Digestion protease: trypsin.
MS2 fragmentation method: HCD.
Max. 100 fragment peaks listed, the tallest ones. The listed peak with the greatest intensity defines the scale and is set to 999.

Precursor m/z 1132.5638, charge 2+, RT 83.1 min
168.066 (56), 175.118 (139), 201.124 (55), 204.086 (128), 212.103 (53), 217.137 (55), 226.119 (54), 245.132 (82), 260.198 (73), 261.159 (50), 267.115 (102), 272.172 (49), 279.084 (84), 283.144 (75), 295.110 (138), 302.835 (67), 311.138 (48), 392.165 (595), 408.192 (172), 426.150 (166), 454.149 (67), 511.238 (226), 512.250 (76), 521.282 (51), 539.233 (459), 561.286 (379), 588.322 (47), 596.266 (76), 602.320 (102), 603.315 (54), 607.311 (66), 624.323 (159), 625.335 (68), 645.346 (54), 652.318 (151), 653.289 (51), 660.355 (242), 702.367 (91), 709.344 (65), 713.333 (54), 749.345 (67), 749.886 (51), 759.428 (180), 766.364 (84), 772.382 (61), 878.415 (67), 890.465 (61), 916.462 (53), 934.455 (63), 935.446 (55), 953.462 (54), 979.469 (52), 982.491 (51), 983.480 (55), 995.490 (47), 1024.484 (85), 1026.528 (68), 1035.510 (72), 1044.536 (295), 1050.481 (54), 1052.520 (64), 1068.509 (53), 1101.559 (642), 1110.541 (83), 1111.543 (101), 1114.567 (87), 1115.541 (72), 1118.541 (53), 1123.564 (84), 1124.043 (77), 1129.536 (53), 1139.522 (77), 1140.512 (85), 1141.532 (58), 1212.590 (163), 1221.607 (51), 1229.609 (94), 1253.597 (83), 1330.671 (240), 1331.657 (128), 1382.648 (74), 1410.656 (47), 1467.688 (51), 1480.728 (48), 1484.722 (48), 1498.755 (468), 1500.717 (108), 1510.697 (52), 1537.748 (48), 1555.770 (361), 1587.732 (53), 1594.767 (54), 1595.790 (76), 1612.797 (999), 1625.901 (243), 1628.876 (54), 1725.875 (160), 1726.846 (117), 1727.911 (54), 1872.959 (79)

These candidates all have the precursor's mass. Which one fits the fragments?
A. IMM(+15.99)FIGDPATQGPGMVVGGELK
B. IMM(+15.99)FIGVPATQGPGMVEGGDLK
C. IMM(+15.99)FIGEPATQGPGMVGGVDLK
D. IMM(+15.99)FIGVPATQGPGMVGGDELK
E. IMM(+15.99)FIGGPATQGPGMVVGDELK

E - IMM(+15.99)FIGGPATQGPGMVVGDELK.

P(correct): 0.90
Lower-ranked matches: IM(+15.99)MFIGGPATQGPGMVVGDELK (prob. 0.05)
Peaks accounted for (top candidate): 260.198 y2, 561.286 y5, 660.355 y6, 759.428 y7, 890.465 y8, 1044.536 y10, 1101.559 y11, 1229.609 y12, 1330.671 y13, 1498.755 y15, 749.886 y15²⁺, 1555.770 y16, 1612.797 y17, 1725.875 y18, 1872.959 y19, 245.132 b2, 392.165 b3, 539.233 b4, 652.318 b5, 709.344 b6, 766.364 b7, 934.455 b9, 1035.510 b10, 1026.528 y10-H2O, 1212.590 y12-NH3, 1480.728 y15-H2O, 1537.748 y16-H2O, 1594.767 y17-H2O, 1595.790 y17-NH3, 588.322 b5-CH4SO, 645.346 b6-CH4SO, 702.367 b7-CH4SO, 1587.732 b16-NH3, 217.137 a2, 511.238 a4, 624.323 a5, 1123.564 precursor-H2O²⁺, 1124.043 precursor-NH3²⁺, 212.103 GGP internal, 226.119 GPA internal, 261.159 FI internal, 267.115 M(+15.99)F-CO internal, 279.084 MM(+15.99) internal, 295.110 M(+15.99)F internal, 408.192 M(+15.99)FI internal, 426.150 MM(+15.99)F internal